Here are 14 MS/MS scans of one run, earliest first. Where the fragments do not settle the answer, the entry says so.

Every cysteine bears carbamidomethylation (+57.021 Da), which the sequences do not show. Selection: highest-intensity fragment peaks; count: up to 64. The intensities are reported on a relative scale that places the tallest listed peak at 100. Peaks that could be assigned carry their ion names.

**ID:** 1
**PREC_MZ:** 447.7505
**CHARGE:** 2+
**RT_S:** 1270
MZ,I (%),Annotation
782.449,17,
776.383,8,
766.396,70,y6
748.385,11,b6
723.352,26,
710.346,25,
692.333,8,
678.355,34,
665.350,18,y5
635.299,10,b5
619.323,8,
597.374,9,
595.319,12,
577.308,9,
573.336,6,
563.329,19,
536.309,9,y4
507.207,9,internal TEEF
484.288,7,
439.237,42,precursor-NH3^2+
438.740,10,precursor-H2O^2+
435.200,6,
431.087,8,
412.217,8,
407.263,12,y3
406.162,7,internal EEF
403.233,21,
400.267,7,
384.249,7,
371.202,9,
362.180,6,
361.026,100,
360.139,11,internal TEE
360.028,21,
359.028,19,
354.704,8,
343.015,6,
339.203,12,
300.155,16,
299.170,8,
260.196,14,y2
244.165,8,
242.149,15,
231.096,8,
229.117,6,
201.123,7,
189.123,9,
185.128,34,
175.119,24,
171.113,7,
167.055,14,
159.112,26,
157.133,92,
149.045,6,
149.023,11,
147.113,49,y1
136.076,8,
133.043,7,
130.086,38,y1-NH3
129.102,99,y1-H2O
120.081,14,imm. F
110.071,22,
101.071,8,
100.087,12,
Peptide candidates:
1. KTEEFLK (0.99)
Matched intensity: 35%
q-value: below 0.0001
Source protein: xanthine dehydrogenase (AXG93_1040s1020, A0A176VEQ9)
Residues: 534-540
Taxon: Marchantia polymorpha
Order not fixed by the main ion series: none
Probable second peptide in the scan: LGQIIHSK (2+, m/z 448.27): 171.11 -> b2 | 299.17 -> b3 | 371.20 -> y3 | 484.29 -> y4 | 597.37 -> y5 | 782.45 -> y7

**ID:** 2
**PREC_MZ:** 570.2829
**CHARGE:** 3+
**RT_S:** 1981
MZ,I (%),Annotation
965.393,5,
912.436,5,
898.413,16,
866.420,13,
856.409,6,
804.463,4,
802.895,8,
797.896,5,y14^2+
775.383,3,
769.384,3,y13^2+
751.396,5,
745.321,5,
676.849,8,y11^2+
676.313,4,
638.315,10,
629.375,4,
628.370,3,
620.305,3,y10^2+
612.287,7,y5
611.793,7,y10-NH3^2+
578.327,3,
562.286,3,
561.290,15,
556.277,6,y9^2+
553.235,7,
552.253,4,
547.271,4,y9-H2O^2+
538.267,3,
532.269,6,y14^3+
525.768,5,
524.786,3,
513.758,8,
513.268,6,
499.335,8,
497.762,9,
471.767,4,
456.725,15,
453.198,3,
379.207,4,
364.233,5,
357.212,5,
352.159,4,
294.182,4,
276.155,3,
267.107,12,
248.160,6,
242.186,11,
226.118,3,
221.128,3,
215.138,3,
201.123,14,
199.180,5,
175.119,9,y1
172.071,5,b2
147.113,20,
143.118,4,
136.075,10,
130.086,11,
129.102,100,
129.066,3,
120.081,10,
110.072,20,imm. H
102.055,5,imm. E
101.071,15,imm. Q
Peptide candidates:
1. NGGQLQEELKGHENR (0.90)
Matched intensity: 19%
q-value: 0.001
Order not fixed by the main ion series: G3-Q4, E7-K10, G11-N14

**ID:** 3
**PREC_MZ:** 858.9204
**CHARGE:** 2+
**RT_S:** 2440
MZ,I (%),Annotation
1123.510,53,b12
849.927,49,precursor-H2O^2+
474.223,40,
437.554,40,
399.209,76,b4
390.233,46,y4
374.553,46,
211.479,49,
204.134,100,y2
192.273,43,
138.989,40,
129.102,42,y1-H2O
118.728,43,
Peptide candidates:
1. GGQRPGTGPEGEFGSVGK (0.60)

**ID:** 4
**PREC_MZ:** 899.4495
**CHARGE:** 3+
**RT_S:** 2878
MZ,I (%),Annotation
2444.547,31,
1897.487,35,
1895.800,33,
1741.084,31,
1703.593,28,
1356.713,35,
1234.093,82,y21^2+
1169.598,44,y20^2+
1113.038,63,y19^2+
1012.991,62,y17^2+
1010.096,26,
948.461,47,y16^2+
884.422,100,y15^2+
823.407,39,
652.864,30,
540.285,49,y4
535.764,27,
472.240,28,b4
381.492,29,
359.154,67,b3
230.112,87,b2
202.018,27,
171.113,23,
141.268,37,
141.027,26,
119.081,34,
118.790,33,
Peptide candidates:
1. TQELTVEKPVESTEDDQVKVHER (0.90)
Matched intensity: 55%
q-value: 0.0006
Source protein: Beta-amylase (MARPO_0147s0005, A0A2R6W5H9)
Residues: 96-118
Taxon: Marchantia polymorpha
Order not fixed by the main ion series: T1-Q2, T5-V6, P9-K19, V20-R23

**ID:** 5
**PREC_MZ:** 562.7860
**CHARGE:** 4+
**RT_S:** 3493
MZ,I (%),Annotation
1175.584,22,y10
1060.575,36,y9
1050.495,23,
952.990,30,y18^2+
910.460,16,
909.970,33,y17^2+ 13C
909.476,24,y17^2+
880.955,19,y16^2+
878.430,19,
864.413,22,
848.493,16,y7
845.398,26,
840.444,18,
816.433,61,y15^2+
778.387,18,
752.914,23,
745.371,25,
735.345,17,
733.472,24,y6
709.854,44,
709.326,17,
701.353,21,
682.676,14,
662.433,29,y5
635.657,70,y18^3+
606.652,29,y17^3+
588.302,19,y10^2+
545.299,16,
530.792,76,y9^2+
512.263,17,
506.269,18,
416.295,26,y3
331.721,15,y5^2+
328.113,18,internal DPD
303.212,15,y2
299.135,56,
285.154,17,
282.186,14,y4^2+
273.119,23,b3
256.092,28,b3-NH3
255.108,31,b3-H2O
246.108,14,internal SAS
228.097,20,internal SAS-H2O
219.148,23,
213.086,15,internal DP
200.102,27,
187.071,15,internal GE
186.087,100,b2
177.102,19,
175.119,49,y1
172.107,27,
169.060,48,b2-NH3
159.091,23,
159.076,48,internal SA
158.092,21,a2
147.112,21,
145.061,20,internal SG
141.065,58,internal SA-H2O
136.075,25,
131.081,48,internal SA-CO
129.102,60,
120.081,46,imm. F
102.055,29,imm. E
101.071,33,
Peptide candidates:
1. ANSASGEGATKVDPDDAVFLKR (0.99)
Matched intensity: 63%
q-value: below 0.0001
Order not fixed by the main ion series: A1-N2, G8-V12, P14-D15

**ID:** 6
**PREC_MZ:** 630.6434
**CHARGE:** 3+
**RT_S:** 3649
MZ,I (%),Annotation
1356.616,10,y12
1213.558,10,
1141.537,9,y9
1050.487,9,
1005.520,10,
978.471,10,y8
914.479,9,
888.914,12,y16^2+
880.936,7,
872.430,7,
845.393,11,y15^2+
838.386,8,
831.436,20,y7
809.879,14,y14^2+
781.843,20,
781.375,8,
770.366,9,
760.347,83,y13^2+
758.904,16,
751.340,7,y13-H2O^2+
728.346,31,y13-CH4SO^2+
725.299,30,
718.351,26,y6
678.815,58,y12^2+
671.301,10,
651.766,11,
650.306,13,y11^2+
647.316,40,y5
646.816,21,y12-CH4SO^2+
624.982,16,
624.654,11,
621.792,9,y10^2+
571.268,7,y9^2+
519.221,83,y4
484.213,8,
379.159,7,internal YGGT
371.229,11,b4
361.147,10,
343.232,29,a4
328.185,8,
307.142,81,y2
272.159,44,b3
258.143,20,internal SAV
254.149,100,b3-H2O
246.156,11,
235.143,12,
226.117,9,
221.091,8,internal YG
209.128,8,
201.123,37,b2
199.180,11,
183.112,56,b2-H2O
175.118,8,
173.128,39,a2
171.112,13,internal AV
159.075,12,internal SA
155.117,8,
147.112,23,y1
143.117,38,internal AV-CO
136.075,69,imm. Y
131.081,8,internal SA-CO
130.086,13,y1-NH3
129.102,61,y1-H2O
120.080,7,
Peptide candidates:
1. LSAVYGGTYM(ox)LAKPDCK (0.99)
Matched intensity: 80%
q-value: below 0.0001
Source protein: Guanosine nucleotide diphosphate dissociation inhibitor (AXG93_4620s1770, A0A176VYM0)
Residues: 241-257
Taxon: Marchantia polymorpha
Order not fixed by the main ion series: P14-D15

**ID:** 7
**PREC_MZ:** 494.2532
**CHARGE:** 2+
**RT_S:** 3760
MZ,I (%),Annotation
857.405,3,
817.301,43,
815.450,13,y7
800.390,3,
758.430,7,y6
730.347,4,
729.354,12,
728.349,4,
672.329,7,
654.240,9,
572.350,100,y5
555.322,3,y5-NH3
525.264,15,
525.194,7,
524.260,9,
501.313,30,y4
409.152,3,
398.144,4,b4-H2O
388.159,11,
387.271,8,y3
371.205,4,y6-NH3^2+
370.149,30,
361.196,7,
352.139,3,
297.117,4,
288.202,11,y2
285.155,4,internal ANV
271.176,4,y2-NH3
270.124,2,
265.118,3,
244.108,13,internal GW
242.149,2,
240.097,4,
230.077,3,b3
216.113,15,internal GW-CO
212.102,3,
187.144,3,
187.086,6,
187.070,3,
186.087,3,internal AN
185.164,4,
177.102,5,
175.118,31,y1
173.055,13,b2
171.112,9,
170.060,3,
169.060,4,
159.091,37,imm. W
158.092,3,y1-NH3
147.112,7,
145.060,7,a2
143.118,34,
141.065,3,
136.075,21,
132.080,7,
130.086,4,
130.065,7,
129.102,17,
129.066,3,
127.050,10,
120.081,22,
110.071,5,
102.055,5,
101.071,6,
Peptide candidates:
1. GDGWANVIR (0.99)
Matched intensity: 46%
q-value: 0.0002
Order not fixed by the main ion series: G1-D2

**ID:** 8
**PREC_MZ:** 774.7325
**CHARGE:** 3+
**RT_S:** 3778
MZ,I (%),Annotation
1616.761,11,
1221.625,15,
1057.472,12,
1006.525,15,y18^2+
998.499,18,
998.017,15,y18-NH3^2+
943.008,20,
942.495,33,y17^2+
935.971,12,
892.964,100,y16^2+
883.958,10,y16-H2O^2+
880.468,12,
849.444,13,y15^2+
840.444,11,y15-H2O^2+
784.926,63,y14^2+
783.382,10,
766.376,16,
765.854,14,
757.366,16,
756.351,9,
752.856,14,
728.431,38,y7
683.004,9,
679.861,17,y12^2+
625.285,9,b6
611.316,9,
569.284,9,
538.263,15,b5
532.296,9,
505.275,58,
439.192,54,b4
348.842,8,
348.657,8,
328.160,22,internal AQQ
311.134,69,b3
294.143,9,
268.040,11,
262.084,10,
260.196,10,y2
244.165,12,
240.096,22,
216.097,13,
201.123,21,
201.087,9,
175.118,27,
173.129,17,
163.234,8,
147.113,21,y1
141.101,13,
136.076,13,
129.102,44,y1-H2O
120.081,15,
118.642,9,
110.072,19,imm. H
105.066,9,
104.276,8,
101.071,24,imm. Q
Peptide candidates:
1. (pyro)-QAQQVSEPLHHEQVPVSGQLK (0.90)
Matched intensity: 54%
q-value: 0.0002
Source protein: RAF-like serine/threonine-protein kinase PRAF (PRAF, A0A2R6XIK6)
Residues: 725-745
Taxon: Marchantia polymorpha
Order not fixed by the main ion series: Q1-Q3, P8-L9, H10-V14, P15-Q19

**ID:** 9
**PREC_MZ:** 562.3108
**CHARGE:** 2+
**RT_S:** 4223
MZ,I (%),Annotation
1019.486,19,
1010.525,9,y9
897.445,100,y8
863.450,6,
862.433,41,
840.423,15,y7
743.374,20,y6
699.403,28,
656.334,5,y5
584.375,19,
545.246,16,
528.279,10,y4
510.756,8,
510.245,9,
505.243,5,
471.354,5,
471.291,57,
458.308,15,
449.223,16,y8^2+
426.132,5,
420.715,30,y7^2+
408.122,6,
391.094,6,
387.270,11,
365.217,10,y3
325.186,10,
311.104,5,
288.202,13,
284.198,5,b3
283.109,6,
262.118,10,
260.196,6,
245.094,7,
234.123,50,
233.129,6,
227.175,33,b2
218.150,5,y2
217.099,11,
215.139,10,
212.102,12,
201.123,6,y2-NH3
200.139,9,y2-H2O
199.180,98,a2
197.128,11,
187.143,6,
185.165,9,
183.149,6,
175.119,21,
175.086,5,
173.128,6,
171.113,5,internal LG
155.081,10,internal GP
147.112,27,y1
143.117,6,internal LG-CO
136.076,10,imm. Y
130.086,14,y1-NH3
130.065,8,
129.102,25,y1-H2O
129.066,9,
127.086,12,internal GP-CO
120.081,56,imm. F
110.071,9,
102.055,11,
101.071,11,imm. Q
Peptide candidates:
1. LLGPSQYFAK (0.99)
Matched intensity: 52%
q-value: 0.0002
Source protein: Exportin-1/Importin-beta-like domain-containing protein (AXG93_812s1210, A0A176W0B0)
Residues: 429-438
Taxon: Marchantia polymorpha
Order not fixed by the main ion series: none

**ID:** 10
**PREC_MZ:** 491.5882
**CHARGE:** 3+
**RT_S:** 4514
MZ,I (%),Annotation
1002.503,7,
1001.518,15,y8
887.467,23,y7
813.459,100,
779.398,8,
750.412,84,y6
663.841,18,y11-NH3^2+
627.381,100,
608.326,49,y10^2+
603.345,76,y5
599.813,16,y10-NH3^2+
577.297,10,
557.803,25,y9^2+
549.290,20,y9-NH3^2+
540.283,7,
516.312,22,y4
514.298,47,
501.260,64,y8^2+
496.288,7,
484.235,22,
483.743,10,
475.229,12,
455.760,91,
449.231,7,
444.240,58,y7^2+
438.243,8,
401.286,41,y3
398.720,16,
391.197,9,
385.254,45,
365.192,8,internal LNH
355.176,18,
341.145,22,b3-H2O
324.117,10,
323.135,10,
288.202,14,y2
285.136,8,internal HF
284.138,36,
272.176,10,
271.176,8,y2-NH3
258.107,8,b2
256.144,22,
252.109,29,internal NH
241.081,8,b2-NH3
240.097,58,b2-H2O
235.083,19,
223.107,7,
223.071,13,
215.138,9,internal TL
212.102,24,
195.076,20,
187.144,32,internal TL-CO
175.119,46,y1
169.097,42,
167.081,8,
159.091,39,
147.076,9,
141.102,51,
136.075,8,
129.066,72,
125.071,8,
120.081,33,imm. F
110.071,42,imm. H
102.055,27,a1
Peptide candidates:
1. EQTLNHFSDLLR (0.99)
Matched intensity: 48%
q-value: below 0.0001
Source protein: phenylalanine--tRNA ligase (AXG93_3340s1210, A0A176VSH9)
Residues: 441-452
Taxon: Marchantia polymorpha
Order not fixed by the main ion series: E1-Q2
Probable second peptide in the scan: APWLEPLR (2+, m/z 491.28): 169.10 -> b2 | 355.18 -> b3 | 385.25 -> y3 | 514.30 -> y4 | 627.38 -> y5 | 813.46 -> y6

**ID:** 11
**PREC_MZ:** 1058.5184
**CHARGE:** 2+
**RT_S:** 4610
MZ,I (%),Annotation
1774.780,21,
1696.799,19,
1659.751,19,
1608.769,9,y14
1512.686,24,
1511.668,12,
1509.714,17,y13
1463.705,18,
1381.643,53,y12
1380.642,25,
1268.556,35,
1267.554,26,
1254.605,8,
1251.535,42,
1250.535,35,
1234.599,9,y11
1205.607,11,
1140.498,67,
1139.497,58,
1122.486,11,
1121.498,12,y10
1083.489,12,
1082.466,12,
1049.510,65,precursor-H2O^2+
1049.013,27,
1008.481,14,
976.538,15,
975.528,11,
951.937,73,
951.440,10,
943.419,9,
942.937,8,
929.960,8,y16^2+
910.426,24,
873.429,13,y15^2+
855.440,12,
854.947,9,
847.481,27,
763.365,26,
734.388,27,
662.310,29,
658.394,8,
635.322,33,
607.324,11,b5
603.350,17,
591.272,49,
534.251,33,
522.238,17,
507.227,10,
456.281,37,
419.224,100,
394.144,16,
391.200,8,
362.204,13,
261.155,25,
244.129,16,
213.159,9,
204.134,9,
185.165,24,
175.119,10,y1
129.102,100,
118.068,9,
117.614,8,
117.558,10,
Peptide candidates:
1. QEIHVQFLTNSEDLSAER (0.90)
Matched intensity: 13%
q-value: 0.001
Source protein: Uncharacterized protein (AXG93_4751s1330, A0A176VHF4)
Residues: 726-743
Taxon: Marchantia polymorpha
Order not fixed by the main ion series: Q1-E2, T9-E17

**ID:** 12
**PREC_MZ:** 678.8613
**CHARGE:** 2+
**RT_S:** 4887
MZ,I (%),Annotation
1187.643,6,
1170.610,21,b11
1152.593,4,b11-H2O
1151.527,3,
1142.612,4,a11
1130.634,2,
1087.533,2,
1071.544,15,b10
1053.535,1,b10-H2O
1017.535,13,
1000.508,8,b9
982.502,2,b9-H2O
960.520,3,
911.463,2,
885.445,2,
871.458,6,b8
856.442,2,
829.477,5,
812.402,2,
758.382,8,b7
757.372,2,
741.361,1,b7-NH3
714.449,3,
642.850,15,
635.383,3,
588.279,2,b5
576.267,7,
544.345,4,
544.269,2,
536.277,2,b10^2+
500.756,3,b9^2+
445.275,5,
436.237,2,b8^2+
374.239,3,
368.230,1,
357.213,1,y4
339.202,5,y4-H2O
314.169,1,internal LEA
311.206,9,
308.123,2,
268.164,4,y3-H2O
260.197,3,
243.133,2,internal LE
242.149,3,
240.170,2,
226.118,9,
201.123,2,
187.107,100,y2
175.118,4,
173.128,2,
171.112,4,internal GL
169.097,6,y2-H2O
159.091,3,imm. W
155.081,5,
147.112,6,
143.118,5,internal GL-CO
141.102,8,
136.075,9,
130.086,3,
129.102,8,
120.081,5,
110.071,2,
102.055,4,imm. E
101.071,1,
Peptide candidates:
1. KWSGEGLLEAVPA (0.99)
Matched intensity: 56%
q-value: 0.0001
Source protein: anthranilate synthase (AXG93_1550s1130, A0A176WQ25)
Residues: 273-285
Taxon: Marchantia polymorpha
Order not fixed by the main ion series: K1-E5, G6-L7, P12-A13

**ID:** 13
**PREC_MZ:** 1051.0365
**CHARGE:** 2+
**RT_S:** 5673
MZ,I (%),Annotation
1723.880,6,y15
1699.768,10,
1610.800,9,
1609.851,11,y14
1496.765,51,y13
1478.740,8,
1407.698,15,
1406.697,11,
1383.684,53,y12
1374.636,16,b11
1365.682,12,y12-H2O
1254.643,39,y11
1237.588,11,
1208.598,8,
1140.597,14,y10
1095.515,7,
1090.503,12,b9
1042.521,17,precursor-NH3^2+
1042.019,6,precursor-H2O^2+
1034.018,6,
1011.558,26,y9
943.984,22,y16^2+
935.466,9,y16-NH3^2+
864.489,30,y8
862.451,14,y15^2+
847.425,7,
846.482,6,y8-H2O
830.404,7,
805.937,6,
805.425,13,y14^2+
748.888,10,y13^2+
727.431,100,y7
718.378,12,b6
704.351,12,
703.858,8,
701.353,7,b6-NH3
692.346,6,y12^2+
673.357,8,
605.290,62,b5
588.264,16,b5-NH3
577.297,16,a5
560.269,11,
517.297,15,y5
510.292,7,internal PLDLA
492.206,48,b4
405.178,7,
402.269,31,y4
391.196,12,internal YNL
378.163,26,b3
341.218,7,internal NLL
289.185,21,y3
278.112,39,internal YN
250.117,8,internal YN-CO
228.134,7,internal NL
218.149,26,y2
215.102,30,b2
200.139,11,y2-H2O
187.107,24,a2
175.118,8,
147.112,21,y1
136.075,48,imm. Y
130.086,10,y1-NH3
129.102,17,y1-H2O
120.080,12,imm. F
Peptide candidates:
1. DVYNLLENEFHPLDLAAK (0.99)
Matched intensity: 86%
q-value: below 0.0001
Order not fixed by the main ion series: D1-V2, P12-L13

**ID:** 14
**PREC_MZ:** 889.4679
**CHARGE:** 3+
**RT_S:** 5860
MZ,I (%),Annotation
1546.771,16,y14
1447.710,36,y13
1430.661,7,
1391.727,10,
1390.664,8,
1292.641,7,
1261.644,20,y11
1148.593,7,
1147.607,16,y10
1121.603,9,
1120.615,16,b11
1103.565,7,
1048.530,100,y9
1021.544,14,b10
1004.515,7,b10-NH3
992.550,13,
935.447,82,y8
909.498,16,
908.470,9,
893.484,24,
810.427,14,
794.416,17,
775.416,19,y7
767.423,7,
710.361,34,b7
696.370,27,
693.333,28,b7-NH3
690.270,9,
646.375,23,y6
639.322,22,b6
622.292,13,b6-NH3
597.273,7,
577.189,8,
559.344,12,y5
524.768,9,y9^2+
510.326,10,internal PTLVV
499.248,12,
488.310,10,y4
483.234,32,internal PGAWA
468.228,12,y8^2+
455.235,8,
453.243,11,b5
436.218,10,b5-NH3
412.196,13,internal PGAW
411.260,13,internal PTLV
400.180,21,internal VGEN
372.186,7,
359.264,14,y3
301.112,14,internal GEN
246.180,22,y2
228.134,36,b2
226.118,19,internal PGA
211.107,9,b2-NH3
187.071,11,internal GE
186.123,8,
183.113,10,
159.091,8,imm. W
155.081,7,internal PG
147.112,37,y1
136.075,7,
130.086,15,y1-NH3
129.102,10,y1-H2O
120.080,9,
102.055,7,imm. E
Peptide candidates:
1. LNPGAWAPTLVVGENVICESAEIVK (0.99)
Matched intensity: 75%
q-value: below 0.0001
Order not fixed by the main ion series: L1-N2, P3-A5, P8-L10, G13-E14

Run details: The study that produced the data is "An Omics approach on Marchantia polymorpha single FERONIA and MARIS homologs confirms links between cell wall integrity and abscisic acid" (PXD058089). Organism of origin: Marchantia polymorpha. The study compares Marchantia polymorpha knock-down mutants of the FERONIA homolog (Mpfer-1) and the MARIS homolog (Mpmri-1) with wild-type Tak-1 and Tak-2 by transcriptomics and proteomics. It asks how these cell wall integrity components regulate defense and abscisic acid responses. Experimental condition: run type: fraction series; material: thallus with rhizoids; pooled conditions: Tak-1, Tak-2, Mpfer-1, Mpmri-1; extract: strong cation exchange fractionation; fraction: SCX fraction 8. The sample was digested using trypsin. Instrument: Q Exactive Plus; fragmentation: HCD.